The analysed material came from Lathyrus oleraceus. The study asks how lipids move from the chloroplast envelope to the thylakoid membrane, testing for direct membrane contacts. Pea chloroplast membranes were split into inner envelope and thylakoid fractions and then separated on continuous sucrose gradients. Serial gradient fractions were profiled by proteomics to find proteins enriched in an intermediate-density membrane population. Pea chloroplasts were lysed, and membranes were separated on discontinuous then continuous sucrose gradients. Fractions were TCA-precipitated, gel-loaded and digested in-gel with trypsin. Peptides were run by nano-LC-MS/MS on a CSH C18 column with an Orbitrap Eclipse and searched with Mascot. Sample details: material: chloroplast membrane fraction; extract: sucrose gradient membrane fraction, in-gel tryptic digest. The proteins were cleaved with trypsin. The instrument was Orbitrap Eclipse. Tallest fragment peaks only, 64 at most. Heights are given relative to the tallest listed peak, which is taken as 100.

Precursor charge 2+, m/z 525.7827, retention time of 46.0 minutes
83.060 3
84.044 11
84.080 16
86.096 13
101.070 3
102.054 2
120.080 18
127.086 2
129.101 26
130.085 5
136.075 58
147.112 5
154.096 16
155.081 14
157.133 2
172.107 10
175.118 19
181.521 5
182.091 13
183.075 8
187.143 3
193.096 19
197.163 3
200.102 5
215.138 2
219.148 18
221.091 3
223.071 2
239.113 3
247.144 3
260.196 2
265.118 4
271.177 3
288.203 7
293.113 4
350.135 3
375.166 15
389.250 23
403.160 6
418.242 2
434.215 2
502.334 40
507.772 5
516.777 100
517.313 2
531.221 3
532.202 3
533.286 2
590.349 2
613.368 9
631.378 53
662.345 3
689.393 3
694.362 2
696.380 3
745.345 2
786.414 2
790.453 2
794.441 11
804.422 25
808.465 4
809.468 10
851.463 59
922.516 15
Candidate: QAGYELTIR
Match confidence: 99%
Modified residues: none
Bond coverage: 7 of 8
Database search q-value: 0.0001
Order not shown by the fragments: Q1-A2
Peak annotations: imm. E-H2O at 84.04, imm. L/I at 86.10, a1 at 101.07, imm. E at 102.05, imm. Y at 136.08, a2 at 172.11, y1 at 175.12, b2-H2O at 182.09, b2-NH3 at 183.08, int LT-CO at 187.14, int GY-CO at 193.10, b2 at 200.10, int LT at 215.14, int GY at 221.09, b3-H2O at 239.11, int YE-CO at 265.12, y2-NH3 at 271.18, y2 at 288.20, int YE at 293.11, int GYE at 350.14, y3 at 389.25, b4-NH3 at 403.16, y4 at 502.33, precursor-H2O++ at 516.78, b5-H2O at 531.22, b5-NH3 at 532.20, y5-H2O at 613.37, y5 at 631.38, b7-H2O at 745.35, y6 at 794.44, y7 at 851.46